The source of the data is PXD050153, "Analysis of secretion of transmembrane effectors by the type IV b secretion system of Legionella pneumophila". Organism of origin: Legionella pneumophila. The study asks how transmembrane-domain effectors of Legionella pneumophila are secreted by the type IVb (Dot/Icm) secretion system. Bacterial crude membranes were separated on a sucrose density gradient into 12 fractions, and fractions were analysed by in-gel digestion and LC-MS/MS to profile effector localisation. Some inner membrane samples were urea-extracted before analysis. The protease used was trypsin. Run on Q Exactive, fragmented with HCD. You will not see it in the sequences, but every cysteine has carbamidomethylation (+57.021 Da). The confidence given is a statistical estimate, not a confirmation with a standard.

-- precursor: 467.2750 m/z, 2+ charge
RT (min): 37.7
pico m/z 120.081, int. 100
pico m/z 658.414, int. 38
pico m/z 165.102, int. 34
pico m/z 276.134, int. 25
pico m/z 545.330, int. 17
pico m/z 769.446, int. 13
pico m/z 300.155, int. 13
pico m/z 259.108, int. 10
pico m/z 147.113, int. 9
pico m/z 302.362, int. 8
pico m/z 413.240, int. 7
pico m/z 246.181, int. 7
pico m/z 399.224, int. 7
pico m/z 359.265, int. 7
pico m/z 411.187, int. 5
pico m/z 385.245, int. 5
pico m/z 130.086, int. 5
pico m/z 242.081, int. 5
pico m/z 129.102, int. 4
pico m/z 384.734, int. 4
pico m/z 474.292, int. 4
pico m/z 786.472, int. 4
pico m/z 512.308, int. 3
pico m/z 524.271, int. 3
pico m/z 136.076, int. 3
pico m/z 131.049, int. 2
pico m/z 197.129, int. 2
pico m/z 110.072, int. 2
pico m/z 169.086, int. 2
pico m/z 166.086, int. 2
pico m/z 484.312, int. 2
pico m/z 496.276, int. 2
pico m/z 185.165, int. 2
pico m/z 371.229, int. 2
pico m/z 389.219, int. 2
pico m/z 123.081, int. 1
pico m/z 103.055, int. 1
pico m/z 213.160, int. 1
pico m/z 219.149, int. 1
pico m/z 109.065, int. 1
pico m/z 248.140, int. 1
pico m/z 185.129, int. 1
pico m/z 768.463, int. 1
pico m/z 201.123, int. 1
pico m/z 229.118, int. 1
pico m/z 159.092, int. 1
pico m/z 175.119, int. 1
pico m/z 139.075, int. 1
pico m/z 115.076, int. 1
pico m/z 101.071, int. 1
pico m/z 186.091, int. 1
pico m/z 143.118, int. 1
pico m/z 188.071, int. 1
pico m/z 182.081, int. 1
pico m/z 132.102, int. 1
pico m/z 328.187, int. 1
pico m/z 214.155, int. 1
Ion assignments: 101.07 is imm. Q | 120.08 is imm. F | 129.10 is y1-H2O | 130.09 is y1-NH3 | 147.11 is y1 | 185.13 is int. IA | 185.17 is int. LV-CO | 201.12 is int. DL-CO | 213.16 is int. LV | 229.12 is int. DL | 246.18 is y2 | 248.14 is a2 | 259.11 is b2-NH3 | 276.13 is b2 | 300.16 is int. IAD | 328.19 is int. DLV | 359.27 is y3 | 384.73 is y7-H2O++ | 389.22 is b3 | 399.22 is int. ADLV | 413.24 is int. IADL | 474.29 is y4 | 545.33 is y5 | 658.41 is y6 | 768.46 is y7-H2O | 769.45 is y7-NH3 | 786.47 is y7
Top candidate: FQIADLVK (secure, 99%)
Modified residues: none | Formula: C44H72N10O12 | Precursor mass error: +2.5 ppm | Share of listed intensity explained: 74% | Bond coverage: 7 of 7 | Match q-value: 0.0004 | Taxon: Legionella pneumophila | Observed mass: 932.535 Da